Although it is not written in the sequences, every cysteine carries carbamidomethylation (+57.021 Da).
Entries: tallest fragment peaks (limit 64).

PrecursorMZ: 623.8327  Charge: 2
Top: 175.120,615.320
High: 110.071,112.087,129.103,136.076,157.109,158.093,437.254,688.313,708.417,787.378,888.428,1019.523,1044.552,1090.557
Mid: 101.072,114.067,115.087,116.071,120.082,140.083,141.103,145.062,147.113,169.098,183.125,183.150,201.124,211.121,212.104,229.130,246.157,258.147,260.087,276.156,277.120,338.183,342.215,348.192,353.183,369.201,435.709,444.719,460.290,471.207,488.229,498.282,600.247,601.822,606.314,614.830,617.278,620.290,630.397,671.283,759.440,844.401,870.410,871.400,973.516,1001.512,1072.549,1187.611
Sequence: RAMEEAVTLAR - 0.99
Chemical formula: C51H91N17O17S; Bonds covered: 9 of 10; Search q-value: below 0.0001; From protein: RNA binding protein (NCU06684, V5ILH6); Position in protein: 205-215; Species: Neurospora crassa; Observed mass: 1245.651 Da
Annotated peaks: 112.09 imm(R-NH3), 157.11 y1-H2O+, 158.09 y1-NH3+, 175.12 y1+, 201.12 int(VT), 211.12 b2-NH3+, 229.13 y2-NH3+, 246.16 y2+, 342.22 y3-NH3+, 435.71 b8-H2O++, 444.72 b8++, 460.29 y4+, 471.21 b4-NH3+, 488.23 b4+, 600.25 b5-NH3+, 614.83 prec-H2O++, 615.32 prec-NH3++, 617.28 b5+, 630.40 y6+, 671.28 b6-NH3+, 688.31 b6+, 759.44 y7+, 787.38 b7+, 870.41 b8-H2O+, 871.40 b8-NH3+, 888.43 b8+, 973.52 a9+, 1001.51 b9+, 1019.52 y9+, 1044.55 a10+, 1072.55 b10+, 1090.56 y10+

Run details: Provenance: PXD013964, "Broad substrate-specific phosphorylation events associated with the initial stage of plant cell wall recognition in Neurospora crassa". Source species: Neurospora crassa. The sample: strain: FGSC 2489; genotype: wild type; medium: Vogel's salts, pre-grown on 2% sucrose; treatment: D-xylose; dose: 2 mM; time: 2 minute. Digestion: trypsin. The instrument was Q Exactive.